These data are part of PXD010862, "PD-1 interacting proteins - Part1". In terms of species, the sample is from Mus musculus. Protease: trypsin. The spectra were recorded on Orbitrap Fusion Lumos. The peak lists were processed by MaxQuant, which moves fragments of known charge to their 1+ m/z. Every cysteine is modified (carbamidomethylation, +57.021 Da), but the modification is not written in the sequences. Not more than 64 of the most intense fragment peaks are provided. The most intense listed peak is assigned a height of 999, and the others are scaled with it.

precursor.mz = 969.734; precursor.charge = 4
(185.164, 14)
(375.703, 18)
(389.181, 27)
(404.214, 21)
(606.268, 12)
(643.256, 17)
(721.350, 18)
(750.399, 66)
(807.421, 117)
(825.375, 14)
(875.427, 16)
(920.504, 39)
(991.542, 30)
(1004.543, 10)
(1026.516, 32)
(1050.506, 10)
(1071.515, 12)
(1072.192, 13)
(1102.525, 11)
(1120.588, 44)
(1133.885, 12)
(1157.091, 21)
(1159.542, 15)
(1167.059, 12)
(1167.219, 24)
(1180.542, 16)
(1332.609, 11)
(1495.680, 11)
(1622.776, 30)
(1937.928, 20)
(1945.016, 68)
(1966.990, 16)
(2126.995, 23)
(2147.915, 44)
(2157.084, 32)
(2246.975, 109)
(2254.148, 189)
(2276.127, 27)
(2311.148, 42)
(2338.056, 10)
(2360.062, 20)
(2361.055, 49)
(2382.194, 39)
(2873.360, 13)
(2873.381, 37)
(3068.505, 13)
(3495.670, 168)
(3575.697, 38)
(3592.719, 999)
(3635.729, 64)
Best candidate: LGLPPGEGSPVPGNAEAGPPDPDESAVLLEAIGPVHQNR plus a sodium ion in place of a proton (+21.982 Da), site not determined
Chance of being right: 40%
Neutral mass: 3874.907 Da
Fragment assignments: 3592.719 = y36, 2254.148 = y21, 3495.670 = y35, 807.421 = y7, 1945.016 = y18, 750.399 = y6, 2361.055 = b25 M+1, 1120.588 = y10, 2311.148 = y22, 920.504 = y8, 2382.194 = y23, 3575.697 = y36-NH3, 2157.084 = y20, 991.542 = y9, 1622.776 = b18, 404.214 = y7++, 2360.062 = b25, 375.703 = y6++, 3068.505 = y30, 1071.515 = y32+++, 1004.543 = b11